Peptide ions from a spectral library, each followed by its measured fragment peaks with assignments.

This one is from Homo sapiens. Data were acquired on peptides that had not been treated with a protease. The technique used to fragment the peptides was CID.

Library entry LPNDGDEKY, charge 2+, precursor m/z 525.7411
    151.110: 94
    151.117: 60
    151.132: 671
    151.142: 97
    151.149: 69
    151.156: 58
    151.171: 59
    178.240: 92
    178.250: 181
    182.081: 101 y1
    211.144: 66 b2
    240.133: 121
    251.150: 64
    400.203: 74
    408.709: 76
    409.211: 249
    417.192: 205
    421.208: 224 y3-H2O
    422.703: 66
    424.249: 140
    439.219: 390 y3
    440.216: 162 b4
    445.212: 82
    449.219: 103
    450.704: 64
    451.698: 75
    451.754: 92
    458.221: 667
    459.706: 130
    460.266: 143
    463.222: 584
    465.752: 217
    467.226: 336
    469.199: 1000 y8++
    476.196: 58
    479.920: 61
    484.946: 65
    489.518: 130
    494.258: 57
    499.179: 123 internal PNDGD
    503.729: 103
    506.108: 84
    507.264: 73
    507.301: 101
    507.753: 212
    508.126: 81
    516.748: 61
    543.745: 314
    543.803: 61
    574.771: 61
    589.284: 812
    600.520: 68
    611.268: 82 y5
    612.263: 690 b6
    614.779: 132
    615.026: 98
    741.306: 164 b7
    817.414: 80
    840.338: 271 y7
    850.377: 118
    862.409: 80
    869.393: 234 b8
    933.449: 83
    937.384: 94 y8
Estimated confidence: 0.99

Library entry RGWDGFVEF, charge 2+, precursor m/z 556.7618
    151.091: 139
    166.086: 132 y1
    178.244: 115
    178.254: 50
    186.091: 12
    205.096: 10 internal GF
    210.686: 10
    221.092: 11
    229.118: 61 internal VE
    231.112: 73
    277.117: 416 y2-H2O
    295.128: 160 y2
    302.149: 46
    308.123: 11
    329.710: 10
    394.195: 91 y3
    409.700: 75 b7++
    432.743: 11
    460.224: 20
    465.216: 58 b8-H2O++
    474.221: 456 b8++
    515.234: 22 b4
    517.242: 55
    533.762: 17
    534.253: 13
    538.236: 17
    538.295: 17
    538.785: 23
    538.880: 12
    563.011: 18
    572.176: 21
    576.260: 22
    578.613: 16
    585.197: 56
    585.250: 14
    586.274: 47
    592.388: 15
    593.107: 20
    595.923: 11
    598.286: 17 y5
    602.538: 17
    616.605: 14
    620.998: 16
    639.241: 22
    639.978: 12
    662.322: 14
    691.307: 20
    702.407: 15
    703.423: 13
    719.324: 282 b6
    804.468: 14
    810.522: 15
    818.393: 931 b7
    872.632: 12
    877.374: 38
    890.491: 13
    894.484: 13
    947.434: 1000 b8
Estimated confidence: 0.99

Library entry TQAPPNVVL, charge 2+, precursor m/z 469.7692
    151.131: 14
    178.248: 15
    230.113: 15 b2
    231.170: 87 y2
    241.128: 12
    301.150: 44 b3
    330.239: 22 y3
    354.687: 151
    390.224: 15
    404.221: 1000
    417.211: 14
    609.299: 44 b6
    638.387: 67 y6
    663.380: 13
    708.368: 247 b7
    807.435: 61 b8
Estimated confidence: 0.90
Other candidates: TQHLEVVL - 0.10

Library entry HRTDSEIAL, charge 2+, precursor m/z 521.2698
    151.134: 12
    203.139: 43 y2
    281.051: 31
    283.047: 32
    294.167: 13 b2
    299.061: 40
    301.058: 42
    363.662: 60 b6++
    406.206: 72
    411.198: 31 b7-H2O++
    417.034: 20
    420.204: 419 b7++
    441.725: 52
    446.717: 86 b8-H2O++
    455.722: 1000 b8++
    464.728: 21
    498.266: 14
    503.260: 17
    505.106: 88
    726.317: 92 b6
    797.355: 13
    839.401: 177 b7
    910.437: 45 b8
Estimated confidence: 0.99